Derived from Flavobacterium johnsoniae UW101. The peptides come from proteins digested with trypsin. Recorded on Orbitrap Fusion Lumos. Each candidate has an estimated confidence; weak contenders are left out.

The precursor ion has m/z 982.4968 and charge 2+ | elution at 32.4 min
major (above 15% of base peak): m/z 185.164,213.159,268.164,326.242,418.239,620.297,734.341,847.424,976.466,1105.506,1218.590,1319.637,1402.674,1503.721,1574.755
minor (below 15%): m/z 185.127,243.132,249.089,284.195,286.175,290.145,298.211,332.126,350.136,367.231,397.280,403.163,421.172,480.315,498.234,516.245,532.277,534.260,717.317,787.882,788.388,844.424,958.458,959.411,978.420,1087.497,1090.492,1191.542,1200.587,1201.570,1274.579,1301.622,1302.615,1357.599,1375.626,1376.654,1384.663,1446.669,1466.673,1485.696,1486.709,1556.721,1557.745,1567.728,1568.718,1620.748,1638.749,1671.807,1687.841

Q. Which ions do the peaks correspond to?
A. 418.239: y3, 620.297: y5, 734.341: y6, 847.424: y7, 976.466: y8, 1105.506: y9, 1218.590: y10, 1319.637: y11, 1466.673: y12, 1567.728: y13, 1638.749: y14, 213.159: b2, 326.242: b3, 397.280: b4, 717.317: y6-NH3, 958.458: y8-H2O, 1087.497: y9-H2O, 1200.587: y10-H2O, 1201.570: y10-NH3, 1301.622: y11-H2O, 1302.615: y11-NH3, 1402.674: y12-CH4SO, 1503.721: y13-CH4SO, 1574.755: y14-CH4SO, 1620.748: y14-H2O, 1687.841: y15-CH4SO, 480.315: b5-H2O, 185.164: a2, 185.127: IA internal, 243.132: IE internal, 249.089: TM[+15.9949] internal, 268.164: IAT-H2O internal, 284.195: VIA internal, 286.175: IAT internal, 332.126: TM[+15.9949]T-H2O internal, 350.136: TM[+15.9949]T internal, 421.172: ATM[+15.9949]T internal

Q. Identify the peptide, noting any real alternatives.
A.
1) LVIATM[+15.9949]TIEEINSDRDK (0.99)

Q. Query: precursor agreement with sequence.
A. The deviation from the calculated m/z of 982.5039 is -7.2 ppm.

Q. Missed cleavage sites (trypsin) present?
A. 1 left uncut: after R15.

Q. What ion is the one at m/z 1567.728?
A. m/z 1567.728 is y13: the last 13 residues (TMTIEEINSDRDK), charge 1+.

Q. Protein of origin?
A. Band 7 protein (Fjoh_0860, A5FLN0), residues 133 to 149.